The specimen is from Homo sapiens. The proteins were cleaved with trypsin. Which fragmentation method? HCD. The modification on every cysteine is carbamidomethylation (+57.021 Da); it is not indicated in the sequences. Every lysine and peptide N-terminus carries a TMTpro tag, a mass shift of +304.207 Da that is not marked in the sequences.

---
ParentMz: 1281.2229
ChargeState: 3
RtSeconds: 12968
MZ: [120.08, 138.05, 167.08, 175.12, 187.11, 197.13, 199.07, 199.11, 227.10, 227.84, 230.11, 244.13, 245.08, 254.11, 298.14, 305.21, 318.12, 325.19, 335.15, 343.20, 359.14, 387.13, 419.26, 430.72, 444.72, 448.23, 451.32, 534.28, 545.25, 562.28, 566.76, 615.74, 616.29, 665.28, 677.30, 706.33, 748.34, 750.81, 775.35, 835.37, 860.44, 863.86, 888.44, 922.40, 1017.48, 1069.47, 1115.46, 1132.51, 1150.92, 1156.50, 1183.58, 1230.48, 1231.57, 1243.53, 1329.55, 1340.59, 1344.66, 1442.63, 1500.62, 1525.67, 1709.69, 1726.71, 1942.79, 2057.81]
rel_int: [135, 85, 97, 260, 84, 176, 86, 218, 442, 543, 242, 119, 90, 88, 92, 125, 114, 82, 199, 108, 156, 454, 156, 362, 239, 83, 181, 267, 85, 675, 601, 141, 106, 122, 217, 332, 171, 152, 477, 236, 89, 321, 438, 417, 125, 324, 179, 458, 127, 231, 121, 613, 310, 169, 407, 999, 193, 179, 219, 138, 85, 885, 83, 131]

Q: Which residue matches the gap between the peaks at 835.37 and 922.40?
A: Spacing 87.03 -> serine (S), residue mass 87.03.

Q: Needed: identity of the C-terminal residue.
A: The residue is arginine (R).

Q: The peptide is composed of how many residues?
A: Number of residues: 31.

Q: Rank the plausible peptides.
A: NDGDS[Phospho]IEDVLTQIDSEPECPSSFSSADNLCR
Conf.: confident
Also possible: none

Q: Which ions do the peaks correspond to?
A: imm(F) = 120.08 | y1 = 175.12 | int EP-CO = 199.11 | int EP = 227.10 | int TQ = 230.11 | int ED = 245.08 | whole tag = 305.21 | y2-NH3 = 318.12 | int LTQ-H2O = 325.19 | y2 = 335.15 | int LTQ = 343.20 | int PEC = 387.13 | b1 = 419.26 | y3 = 448.23 | b2 = 534.28 | y4-NH3 = 545.25 | y4 = 562.28 | y5 = 677.30 | b4 = 706.33 | y6 = 748.34 | y13 2+ = 750.81 | b5-H3PO4 = 775.35 | y7 = 835.37 | y15 2+ = 863.86 | b6-H3PO4 = 888.44 | y8 = 922.40 | b7-H3PO4 = 1017.48 | y9 = 1069.47 | b7 = 1115.46 | b8-H3PO4 = 1132.51 | y10 = 1156.50 | b8 = 1230.48 | b9-H3PO4 = 1231.57 | y11 = 1243.53 | b9 = 1329.55 | y12 = 1340.59 | b10-H3PO4 = 1344.66 | b10 = 1442.63 | y13 = 1500.62 | b11-H2O = 1525.67 | y15-NH3 = 1709.69 | y15 = 1726.71 | y17 = 1942.79 | y18 = 2057.81

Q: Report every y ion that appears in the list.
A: y1, y2, y3, y4, y5, y6, y7, y8, y9, y10, y11, y12, y13, y15, y17 and y18.

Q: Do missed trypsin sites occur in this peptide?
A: Zero missed sites.

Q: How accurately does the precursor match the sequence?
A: The calculated value is m/z 1281.2174, and the resulting error is +4.3 ppm.